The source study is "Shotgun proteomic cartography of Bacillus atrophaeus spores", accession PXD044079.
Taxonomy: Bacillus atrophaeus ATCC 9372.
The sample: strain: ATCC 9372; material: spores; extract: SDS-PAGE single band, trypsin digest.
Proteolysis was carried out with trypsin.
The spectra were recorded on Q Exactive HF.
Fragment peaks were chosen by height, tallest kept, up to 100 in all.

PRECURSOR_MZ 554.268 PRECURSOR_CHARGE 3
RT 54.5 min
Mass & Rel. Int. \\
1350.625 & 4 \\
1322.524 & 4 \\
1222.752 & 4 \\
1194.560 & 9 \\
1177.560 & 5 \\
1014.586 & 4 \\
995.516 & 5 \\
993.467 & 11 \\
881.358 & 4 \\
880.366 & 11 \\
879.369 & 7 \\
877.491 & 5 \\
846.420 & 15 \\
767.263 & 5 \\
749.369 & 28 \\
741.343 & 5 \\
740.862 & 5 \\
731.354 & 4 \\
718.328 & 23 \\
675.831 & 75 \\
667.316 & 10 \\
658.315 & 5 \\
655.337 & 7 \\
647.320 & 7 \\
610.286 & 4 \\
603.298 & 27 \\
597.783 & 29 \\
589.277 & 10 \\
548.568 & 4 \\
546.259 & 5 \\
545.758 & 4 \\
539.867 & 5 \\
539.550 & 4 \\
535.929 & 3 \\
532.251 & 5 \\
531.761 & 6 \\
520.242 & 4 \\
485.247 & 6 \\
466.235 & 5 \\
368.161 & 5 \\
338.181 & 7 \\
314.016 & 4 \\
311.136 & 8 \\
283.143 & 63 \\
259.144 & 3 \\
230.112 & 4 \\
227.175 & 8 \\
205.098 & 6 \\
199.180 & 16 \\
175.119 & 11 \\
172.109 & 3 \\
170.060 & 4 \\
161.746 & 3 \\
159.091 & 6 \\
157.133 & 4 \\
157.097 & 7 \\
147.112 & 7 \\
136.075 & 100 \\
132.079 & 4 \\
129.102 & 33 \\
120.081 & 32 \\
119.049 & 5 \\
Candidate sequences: {"YFGVSNFKDHQYR": 0.99}
Share of listed intensity explained: 71%
Protein: Oxidoreductase (BATR1942_20795, A0ABM5M4I1)
Order taken from the database: S5-F7
Peak labels: 175.119 (y1), 338.181 (y2), 466.235 (y3), 603.298 (y4), 718.328 (y5), 846.420 (y6), 1194.560 (y9), 597.783 (y9++), 647.320 (y10++), 675.831 (y11++), 749.369 (y12++), 311.136 (b2), 368.161 (b3), 545.758 (y8-NH3++), 667.316 (y11-NH3++), 589.277 (b10-H2O++), 283.143 (a2), 129.102 (internal-GV-CO), 157.097 (internal-GV), 205.098 (internal-FG), 120.081 (imm. F), 136.075 (imm. Y)